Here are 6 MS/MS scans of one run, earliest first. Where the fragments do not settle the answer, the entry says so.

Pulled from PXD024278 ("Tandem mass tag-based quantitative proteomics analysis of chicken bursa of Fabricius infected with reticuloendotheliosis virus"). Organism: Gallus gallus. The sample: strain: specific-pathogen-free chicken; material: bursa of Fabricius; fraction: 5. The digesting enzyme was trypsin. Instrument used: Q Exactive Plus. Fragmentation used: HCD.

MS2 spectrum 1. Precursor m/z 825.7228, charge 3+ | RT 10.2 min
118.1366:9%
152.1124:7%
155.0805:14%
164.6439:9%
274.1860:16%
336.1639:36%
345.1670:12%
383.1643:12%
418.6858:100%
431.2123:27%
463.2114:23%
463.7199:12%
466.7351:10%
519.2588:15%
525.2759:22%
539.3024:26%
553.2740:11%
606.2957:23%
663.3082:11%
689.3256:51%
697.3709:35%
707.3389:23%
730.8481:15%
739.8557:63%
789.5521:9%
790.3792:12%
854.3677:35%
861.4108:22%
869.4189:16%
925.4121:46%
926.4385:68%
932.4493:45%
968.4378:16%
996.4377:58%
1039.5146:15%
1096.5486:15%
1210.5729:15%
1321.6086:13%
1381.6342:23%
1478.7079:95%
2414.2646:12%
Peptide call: [+229.1629]-DSSSTM[+15.9949]AAPGGGGGGLGGDSAHQVR isolated at M+1, 0.99
Identified fragments: 274.1860 y2 +VR, 539.3024 y4 +HQ, 697.3709 y6 +SA, 869.4189 y8 +GD, 926.4385 y9 +G, 463.7199 y9^2+, 1039.5146 y10 +L, 1096.5486 y11 +G, 1210.5729 y13 +GG, 1381.6342 y16 +GGG, 1478.7079 y17 +P, 739.8557 y17^2+, 519.2588 b3 +[+229.1629]-DSS, 606.2957 b4 +S, 707.3389 b5 +T, 854.3677 b6 +M[+15.9949], 925.4121 b7 +A, 996.4377 b8 +A, 1321.6086 b13, 730.8481 y17-H2O^2+, 689.3256 b5-H2O, 790.3792 b6-CH4SO, 861.4108 b7-CH4SO, 932.4493 b8-CH4SO, 155.0805 internal-PG, 383.1643 internal-PGGGGG

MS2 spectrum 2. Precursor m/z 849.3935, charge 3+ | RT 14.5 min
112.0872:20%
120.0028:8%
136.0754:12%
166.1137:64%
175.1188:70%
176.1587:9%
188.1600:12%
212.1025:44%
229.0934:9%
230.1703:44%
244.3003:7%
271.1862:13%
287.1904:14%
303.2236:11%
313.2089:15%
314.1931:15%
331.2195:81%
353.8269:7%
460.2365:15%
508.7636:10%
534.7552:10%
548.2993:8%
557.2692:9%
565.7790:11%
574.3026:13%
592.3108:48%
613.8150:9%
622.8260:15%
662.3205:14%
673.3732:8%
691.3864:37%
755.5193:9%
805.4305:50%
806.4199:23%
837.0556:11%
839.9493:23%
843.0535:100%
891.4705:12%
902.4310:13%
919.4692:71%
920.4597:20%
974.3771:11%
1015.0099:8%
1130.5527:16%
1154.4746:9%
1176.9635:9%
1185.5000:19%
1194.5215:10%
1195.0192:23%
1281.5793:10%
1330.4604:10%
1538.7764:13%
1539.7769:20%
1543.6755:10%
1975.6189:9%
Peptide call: [+229.1629]-TSSSVNNPNLM[+15.9949]YQEEC[+57.0215]DRR isolated at M+1, 0.90
Identified fragments: 175.1188 y1 +R, 166.1137 y2^2+ +R, 331.2195 b1 +[+229.1629]-T, 592.3108 b4 +SSS, 691.3864 b5 +V, 805.4305 b6 +N, 919.4692 b7 +N, 1130.5527 b9 +PN, 313.2089 y2-H2O, 314.1931 y2-NH3, 574.3026 b4-H2O, 673.3732 b5-H2O, 902.4310 b7-NH3, 303.2236 a1, 891.4705 a7, 843.0535 parent-H2O^3+, 212.1025 internal-NP, 229.0934 internal-NN, 112.0872 immonium R-NH3, 136.0754 immonium Y, 230.1703 tag ion

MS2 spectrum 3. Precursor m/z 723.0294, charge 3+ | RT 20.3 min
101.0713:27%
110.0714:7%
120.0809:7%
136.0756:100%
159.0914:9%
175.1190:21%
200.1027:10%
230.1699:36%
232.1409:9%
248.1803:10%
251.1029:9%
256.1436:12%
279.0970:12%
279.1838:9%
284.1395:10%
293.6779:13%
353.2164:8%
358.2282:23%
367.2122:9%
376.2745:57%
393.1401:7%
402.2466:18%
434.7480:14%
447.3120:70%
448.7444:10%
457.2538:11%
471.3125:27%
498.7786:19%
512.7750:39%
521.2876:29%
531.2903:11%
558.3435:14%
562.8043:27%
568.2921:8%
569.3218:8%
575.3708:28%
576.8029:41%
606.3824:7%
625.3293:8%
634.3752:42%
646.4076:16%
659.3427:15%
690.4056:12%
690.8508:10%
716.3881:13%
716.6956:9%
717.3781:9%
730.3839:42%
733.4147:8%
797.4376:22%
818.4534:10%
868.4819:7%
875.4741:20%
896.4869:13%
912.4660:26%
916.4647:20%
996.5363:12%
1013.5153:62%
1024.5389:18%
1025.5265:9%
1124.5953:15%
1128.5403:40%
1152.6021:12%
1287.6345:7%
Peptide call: [+229.1629]-QLYYDTDYGGDAQAK[+229.1629] isolated at M+1, 0.99
Identified fragments: 376.2745 y1 +K[+229.1629], 447.3120 y2 +A, 575.3708 y3 +Q, 646.4076 y4 +A, 818.4534 y6 +GD, 875.4741 y7 +G, 358.2282 b1 +[+229.1629]-Q, 471.3125 b2 +L, 634.3752 b3 +Y, 797.4376 b4 +Y, 912.4660 b5 +D, 1013.5153 b6 +T, 1128.5403 b7 +D, 558.3435 y3-NH3, 606.3824 a3, 716.6956 parent-H2O^3+, 200.1027 internal-AQ, 251.1029 internal-YD-CO, 279.0970 internal-YD, 393.1401 internal-DYGG, 101.0713 immonium Q, 136.0756 immonium Y, 230.1699 tag ion

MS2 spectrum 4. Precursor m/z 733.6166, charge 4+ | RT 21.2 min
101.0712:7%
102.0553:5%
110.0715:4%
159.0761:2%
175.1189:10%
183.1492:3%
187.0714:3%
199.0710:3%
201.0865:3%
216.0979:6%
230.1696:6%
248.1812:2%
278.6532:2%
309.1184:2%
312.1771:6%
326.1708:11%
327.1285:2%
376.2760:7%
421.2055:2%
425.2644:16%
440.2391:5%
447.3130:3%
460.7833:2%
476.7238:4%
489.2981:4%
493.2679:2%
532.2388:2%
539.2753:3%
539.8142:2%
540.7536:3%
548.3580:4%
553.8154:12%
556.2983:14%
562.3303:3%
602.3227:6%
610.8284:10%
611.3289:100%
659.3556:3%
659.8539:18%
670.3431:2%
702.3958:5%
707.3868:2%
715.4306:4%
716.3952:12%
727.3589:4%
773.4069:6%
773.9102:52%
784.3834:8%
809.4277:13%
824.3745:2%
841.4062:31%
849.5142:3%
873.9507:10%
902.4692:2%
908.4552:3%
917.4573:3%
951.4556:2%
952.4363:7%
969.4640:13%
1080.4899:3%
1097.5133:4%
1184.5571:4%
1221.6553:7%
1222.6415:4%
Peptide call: [+229.1629]-K[+229.1629]FDAGEDPLDAESQQGGGNPFHR isolated at M+1, 0.99
Identified fragments: 175.1189 y1 +R, 312.1771 y2 +H, 556.2983 y4 +PF, 278.6532 y4^2+, 670.3431 y5 +N, 727.3589 y6 +G, 784.3834 y7 +G, 841.4062 y8 +G, 421.2055 y8^2+, 969.4640 y9 +Q, 1097.5133 y10 +Q, 1184.5571 y11 +S, 849.5142 b3 +[+229.1629]-K[+229.1629]FD, 425.2644 b3^2+, 460.7833 b4^2+ +A, 489.2981 b5^2+ +G, 553.8154 b6^2+ +E, 1221.6553 b7 +D, 611.3289 b7^2+, 659.8539 b8^2+ +P, 716.3952 b9^2+ +L, 773.9102 b10^2+ +D, 809.4277 b11^2+ +A, 873.9507 b12^2+ +E, 917.4573 b13^2+ +S, 539.2753 y4-NH3, 824.3745 y8-NH3, 952.4363 y9-NH3, 476.7238 y9-NH3^2+, 1080.4899 y10-NH3, 540.7536 y10-NH3^2+, 602.3227 b7-H2O^2+, 707.3868 b9-H2O^2+, 908.4552 b13-H2O^2+, 159.0761 internal-DA-CO, 187.0714 internal-DA, 201.0865 internal-AE, 216.0979 internal-SQ, 326.1708 internal-DPL, 101.0712 immonium Q, 102.0553 immonium E, 110.0715 immonium H, 230.1696 tag ion

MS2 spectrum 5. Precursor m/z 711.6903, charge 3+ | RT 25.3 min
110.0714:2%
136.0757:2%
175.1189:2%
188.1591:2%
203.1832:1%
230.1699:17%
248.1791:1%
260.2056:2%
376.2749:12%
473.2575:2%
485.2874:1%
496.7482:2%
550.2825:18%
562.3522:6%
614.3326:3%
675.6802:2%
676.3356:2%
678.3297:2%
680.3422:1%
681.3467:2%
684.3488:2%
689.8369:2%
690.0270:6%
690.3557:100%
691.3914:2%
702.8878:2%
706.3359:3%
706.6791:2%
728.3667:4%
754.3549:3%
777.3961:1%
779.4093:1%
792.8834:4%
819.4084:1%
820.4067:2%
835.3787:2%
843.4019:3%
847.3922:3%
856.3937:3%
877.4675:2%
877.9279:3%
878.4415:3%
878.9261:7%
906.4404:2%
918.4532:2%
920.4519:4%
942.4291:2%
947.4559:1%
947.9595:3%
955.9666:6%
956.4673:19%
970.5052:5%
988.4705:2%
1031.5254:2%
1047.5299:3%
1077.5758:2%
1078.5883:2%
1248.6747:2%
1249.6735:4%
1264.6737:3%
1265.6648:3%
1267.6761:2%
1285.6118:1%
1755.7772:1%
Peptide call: [+229.1629]-M[+15.9949]ATEVAADSLGEEWK[+229.1629] with a sodium ion in place of a proton (+21.982 Da); the site is not settled, 0.40 or anything else, 0.60
Identified fragments: 376.2749 y1 +K[+229.1629], 562.3522 y2 +W, 691.3914 y3 +E, 877.4675 y5 +GE, 1077.5758 y7 +SL, 1285.6118 y9 +AD[+21.9819], 728.3667 y11^2+ +VA, 792.8834 y12^2+ +E, 843.4019 y13^2+ +T, 878.9261 y14^2+ +A, 678.3297 b4, 777.3961 b5 +V, 485.2874 b3-CH4SO, 614.3326 b4-CH4SO, 690.3557 parent-CH4SO^3+, 230.1699 tag ion, 1078.5883 y7 iso1

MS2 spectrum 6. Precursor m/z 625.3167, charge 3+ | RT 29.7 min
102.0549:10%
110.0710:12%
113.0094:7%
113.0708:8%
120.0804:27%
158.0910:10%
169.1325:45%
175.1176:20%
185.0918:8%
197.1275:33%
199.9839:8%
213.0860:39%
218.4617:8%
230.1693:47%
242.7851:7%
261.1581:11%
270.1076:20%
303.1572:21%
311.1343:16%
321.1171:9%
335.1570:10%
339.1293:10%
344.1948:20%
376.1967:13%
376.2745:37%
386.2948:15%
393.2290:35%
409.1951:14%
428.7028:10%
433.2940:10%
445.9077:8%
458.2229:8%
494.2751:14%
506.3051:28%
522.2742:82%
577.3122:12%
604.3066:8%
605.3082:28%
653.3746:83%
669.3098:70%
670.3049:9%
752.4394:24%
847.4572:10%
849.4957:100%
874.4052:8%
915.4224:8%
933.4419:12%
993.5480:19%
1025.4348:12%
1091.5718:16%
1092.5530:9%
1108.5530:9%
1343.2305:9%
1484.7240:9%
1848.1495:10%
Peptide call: [+229.1629]-YEM[+15.9949]PN[+0.9840]GSPVFIAFR, 0.90
Identified fragments: 175.1176 y1 +R, 506.3051 y4 +IAF, 653.3746 y5 +F, 752.4394 y6 +V, 849.4957 y7 +P, 993.5480 y9 +GS, 393.2290 b1 +[+229.1629]-Y, 522.2742 b2 +E, 669.3098 b3 +M[+15.9949], 1025.4348 b7, 158.0910 y1-NH3, 376.1967 y3-NH3, 605.3082 b3-CH4SO, 874.4052 b6-CH4SO, 494.2751 a2, 169.1325 internal-PV-CO, 185.0918 internal-SP, 197.1275 internal-PV, 213.0860 internal-PN[+0.9840], 261.1581 internal-FI, 270.1076 internal-PN[+0.9840]G, 344.1948 internal-PVF, 102.0549 immonium E, 120.0804 immonium F, 230.1693 tag ion